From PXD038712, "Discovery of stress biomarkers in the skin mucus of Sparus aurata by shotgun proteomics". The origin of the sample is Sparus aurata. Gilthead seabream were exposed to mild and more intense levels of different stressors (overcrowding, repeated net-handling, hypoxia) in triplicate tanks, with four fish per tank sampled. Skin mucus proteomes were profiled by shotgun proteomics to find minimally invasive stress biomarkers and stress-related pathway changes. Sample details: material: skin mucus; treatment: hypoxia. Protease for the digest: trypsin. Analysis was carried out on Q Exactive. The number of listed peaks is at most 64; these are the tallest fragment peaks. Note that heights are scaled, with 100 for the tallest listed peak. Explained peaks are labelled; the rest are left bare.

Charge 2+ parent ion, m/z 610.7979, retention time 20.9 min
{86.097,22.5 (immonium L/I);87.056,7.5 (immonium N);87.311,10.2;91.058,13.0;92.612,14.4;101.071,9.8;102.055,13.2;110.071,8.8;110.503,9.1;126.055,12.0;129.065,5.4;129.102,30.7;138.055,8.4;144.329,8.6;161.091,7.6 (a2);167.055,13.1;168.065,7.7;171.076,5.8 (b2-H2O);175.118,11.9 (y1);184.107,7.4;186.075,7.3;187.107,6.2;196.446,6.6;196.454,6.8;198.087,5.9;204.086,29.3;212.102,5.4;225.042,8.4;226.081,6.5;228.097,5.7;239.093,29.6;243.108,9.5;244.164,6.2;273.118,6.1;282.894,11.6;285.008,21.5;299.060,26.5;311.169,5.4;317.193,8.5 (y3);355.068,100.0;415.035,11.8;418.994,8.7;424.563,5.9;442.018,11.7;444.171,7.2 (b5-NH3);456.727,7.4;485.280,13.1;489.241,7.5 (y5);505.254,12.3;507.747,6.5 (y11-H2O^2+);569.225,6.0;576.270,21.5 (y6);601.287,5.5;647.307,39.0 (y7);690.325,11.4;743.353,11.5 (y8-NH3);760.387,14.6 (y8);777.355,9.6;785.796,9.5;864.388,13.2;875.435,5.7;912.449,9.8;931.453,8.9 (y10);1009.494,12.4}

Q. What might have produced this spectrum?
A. TSTGNLASGDAAR
Confidence: 99%

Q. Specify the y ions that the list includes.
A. y1, y3, y5, y6, y7, y8 and y10.

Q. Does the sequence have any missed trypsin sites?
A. No, none.

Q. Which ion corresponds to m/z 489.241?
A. The signal at m/z 489.241 corresponds to y5, namely the last 5 residues (GDAAR), charge 1+.